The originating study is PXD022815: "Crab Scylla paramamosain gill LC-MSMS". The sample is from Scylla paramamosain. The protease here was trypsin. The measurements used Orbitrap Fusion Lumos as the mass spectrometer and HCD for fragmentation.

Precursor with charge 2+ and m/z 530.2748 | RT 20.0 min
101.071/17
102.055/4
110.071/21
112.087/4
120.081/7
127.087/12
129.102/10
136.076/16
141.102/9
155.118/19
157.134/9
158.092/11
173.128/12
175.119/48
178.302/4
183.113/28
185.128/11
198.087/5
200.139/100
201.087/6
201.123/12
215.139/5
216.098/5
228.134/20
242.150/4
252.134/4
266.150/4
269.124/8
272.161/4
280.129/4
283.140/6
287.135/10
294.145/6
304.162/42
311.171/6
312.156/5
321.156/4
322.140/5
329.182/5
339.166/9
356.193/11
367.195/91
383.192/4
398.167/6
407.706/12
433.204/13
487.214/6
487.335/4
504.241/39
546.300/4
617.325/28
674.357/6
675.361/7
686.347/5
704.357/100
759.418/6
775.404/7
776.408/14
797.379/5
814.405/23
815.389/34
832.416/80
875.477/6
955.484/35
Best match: NLQSLAEER - 0.99
Chemical formula: C43H74N14O17
Monoisotopic mass: 1058.5356 Da
Precursor mass error: -0.6 ppm
Explained intensity: 68%
Bond coverage: 7 of 8
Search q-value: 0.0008
Protein match: Ribosomal protein L15 (O3P69_005752, A0AAW0U8E5)
Organism: Scylla paramamosain
Measured neutral mass: 1058.535 Da
Order not shown by the fragments: N1-L2
Interpreted peaks:
175.119 y1
304.162 y2
433.204 y3
504.241 y4
617.325 y5
704.357 y6
832.416 y7
228.134 b2
356.193 b3
158.092 y1-NH3
287.135 y2-NH3
487.214 y4-NH3
686.347 y6-H2O
814.405 y7-H2O
815.389 y7-NH3
407.706 y7-H2O(2+)
339.166 b3-NH3
200.139 a2
157.134 internal LA-CO
173.128 internal SL-CO
183.113 internal SL-H2O
185.128 internal LA
198.087 internal QS-H2O
201.087 internal AE
201.123 internal SL
216.098 internal QS
242.150 internal LQ
272.161 internal SLA
311.171 internal LQS-H2O
329.182 internal LQS
101.071 Imm-Q
102.055 Imm-E
112.087 Imm-R-NH3